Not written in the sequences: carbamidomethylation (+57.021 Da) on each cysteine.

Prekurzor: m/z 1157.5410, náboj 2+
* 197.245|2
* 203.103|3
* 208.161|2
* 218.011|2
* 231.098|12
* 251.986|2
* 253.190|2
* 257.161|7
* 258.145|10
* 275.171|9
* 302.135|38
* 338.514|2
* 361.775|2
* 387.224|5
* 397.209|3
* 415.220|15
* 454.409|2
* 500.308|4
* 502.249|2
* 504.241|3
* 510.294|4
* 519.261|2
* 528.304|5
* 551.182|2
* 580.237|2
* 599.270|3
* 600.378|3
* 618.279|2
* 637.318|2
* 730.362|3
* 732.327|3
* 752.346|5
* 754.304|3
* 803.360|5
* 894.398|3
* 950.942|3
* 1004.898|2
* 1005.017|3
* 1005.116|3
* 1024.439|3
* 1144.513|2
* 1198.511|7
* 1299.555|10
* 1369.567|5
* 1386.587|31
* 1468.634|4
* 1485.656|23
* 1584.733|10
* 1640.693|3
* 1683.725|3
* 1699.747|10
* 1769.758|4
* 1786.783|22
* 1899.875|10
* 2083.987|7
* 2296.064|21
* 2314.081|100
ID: none found
Measured neutral mass: 2313.067 Da

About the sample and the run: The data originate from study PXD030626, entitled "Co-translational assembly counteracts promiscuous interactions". This sample is of Saccharomyces cerevisiae origin. Recorded for this sample: material: affinity pull-down eluate. The peptides come from proteins digested with trypsin. Which instrument? Orbitrap Fusion Lumos. Fragment peaks have been charge-reduced to 1+ wherever their charge could be determined.